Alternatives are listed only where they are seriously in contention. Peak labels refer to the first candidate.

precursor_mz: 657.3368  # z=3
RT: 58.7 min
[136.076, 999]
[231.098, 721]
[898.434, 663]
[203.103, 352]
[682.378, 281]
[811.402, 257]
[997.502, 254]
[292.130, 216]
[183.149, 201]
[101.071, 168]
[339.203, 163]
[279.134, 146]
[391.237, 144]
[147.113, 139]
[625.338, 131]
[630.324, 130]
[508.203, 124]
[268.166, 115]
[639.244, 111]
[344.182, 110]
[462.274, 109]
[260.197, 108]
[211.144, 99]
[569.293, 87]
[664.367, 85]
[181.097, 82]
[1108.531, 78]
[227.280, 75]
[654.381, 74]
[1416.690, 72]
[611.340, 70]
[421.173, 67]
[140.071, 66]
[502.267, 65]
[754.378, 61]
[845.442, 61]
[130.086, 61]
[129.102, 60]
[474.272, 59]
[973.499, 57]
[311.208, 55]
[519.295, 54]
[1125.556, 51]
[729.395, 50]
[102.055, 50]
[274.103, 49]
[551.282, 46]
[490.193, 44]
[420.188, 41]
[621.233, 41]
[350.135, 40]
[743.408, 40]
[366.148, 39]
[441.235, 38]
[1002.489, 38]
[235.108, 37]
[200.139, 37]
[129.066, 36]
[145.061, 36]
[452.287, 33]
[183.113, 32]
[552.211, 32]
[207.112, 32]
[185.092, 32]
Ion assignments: 147.113 (y1 +K) | 260.197 (y2 +I) | 391.237 (y3 +M) | 462.274 (y4 +A) | 625.338 (y5 +Y) | 754.378 (y6 +E) | 811.402 (y7 +G) | 898.434 (y8 +S) | 997.502 (y9 +V) | 1125.556 (y10 +Q) | 1416.690 (y13 +GAY) | 231.098 (b2 +TE) | 344.182 (b3 +L) | 441.235 (b4 +P) | 611.340 (b6 +IG) | 682.378 (b7 +A) | 845.442 (b8 +Y) | 973.499 (b9 +Q) | 129.102 (y1-H2O) | 130.086 (y1-NH3) | 1108.531 (y10-NH3) | 664.367 (b7-H2O) | 203.103 (a2) | 654.381 (a7) | 129.066 (internal GA) | 145.061 (internal SG) | 183.149 (internal LP-CO) | 207.112 (internal AY-CO) | 211.144 (internal LP) | 235.108 (internal AY) | 268.166 (internal PIG) | 274.103 (internal SGE) | 292.130 (internal YQ) | 339.203 (internal PIGA) | 350.135 (internal GEY) | 366.148 (internal YAM) | 420.188 (internal GAYQ) | 421.173 (internal GEYA) | 502.267 (internal PIGAY) | 630.324 (internal PIGAYQ) | 101.071 (imm. Q) | 102.055 (imm. E) | 136.076 (imm. Y)
Sequence: TELPIGAYQVSGEYAMIK
Probability: 0.50
Alternative assignments: TELPLGAYQVSGEYAMIK (confidence 0.50)
Mass alone cannot separate the I and L versions.
Observed mass: 1968.989 Da

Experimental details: Digest: trypsin. Note that fragmentation was by HCD.